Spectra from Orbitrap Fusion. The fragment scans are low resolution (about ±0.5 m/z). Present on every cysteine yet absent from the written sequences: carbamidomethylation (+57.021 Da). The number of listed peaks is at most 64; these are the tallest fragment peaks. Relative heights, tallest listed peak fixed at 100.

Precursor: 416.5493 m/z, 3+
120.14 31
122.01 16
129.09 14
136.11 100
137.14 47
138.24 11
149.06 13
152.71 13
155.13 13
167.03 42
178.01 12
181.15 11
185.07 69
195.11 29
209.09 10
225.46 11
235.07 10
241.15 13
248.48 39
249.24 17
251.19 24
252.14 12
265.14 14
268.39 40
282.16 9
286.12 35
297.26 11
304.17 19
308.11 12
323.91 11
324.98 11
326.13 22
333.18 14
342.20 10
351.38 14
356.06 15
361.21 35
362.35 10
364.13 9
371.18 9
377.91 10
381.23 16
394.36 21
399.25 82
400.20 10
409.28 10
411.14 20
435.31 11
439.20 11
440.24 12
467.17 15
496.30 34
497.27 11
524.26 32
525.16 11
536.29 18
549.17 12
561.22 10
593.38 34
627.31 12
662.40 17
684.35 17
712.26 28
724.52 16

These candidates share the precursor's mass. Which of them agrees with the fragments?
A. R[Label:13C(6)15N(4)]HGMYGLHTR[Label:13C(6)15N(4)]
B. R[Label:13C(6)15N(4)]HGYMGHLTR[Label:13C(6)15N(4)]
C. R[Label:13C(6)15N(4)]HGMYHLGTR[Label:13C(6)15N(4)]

B, sequence R[Label:13C(6)15N(4)]HGYMGHLTR[Label:13C(6)15N(4)]. Matched ions (b and y): 11 for A, 14 for B and 8 for C.

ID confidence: almost certain, 99%
Marked peaks: Y immonium at 136.11 | b(2)(2+) at 152.71 | y(1)-H2O at 167.03 | b(3)(2+) at 181.15 | y(1) at 185.07 | y(2) at 286.12 | y(5)(2+) at 297.26 | b(2) at 304.17 | a(3) at 333.18 | b(3) at 361.21 | b(3) isotope at 362.35 | y(3)-H2O at 381.23 | y(3) at 399.25 | y(3) isotope at 400.20 | b(4) at 524.26 | b(4) isotope at 525.16 | y(4) at 536.29 | y(5) at 593.38 | b(6) at 712.26